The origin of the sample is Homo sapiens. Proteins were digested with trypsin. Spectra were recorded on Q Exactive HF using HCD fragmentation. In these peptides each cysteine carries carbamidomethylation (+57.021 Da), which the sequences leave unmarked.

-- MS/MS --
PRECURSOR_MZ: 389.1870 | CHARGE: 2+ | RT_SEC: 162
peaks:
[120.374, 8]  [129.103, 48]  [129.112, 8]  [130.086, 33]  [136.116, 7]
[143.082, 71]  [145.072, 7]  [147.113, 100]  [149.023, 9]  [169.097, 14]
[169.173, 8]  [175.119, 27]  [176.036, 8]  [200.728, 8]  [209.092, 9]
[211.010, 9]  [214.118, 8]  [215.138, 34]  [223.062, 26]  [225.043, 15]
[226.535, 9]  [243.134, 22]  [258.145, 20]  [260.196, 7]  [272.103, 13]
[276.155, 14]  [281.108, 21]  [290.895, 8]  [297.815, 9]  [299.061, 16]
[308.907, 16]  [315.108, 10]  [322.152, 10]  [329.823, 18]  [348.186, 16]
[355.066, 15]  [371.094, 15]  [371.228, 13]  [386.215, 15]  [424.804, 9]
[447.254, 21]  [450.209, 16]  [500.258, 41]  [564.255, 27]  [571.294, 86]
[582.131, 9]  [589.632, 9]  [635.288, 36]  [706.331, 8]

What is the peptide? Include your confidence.
AAANQM[+15.9949]R, 0.99

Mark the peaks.
129.112 imm R; 143.082 b2+; 175.119 y1+; 214.118 b3+; 322.152 y2+; 386.215 y3-CH4SO+; 450.209 y3+; 500.258 y4-CH4SO+; 564.255 y4+; 571.294 y5-CH4SO+; 635.288 y5+; 706.331 y6+

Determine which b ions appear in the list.
b2 and b3.

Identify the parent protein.
Complement C4-A (C4A, P0C0L4), residues 1659 to 1665 (not unique: other genes encoding it, 1).

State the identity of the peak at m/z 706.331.
m/z 706.331 is due to y6+, that is, the last 6 residues (AANQMR), charge 1+.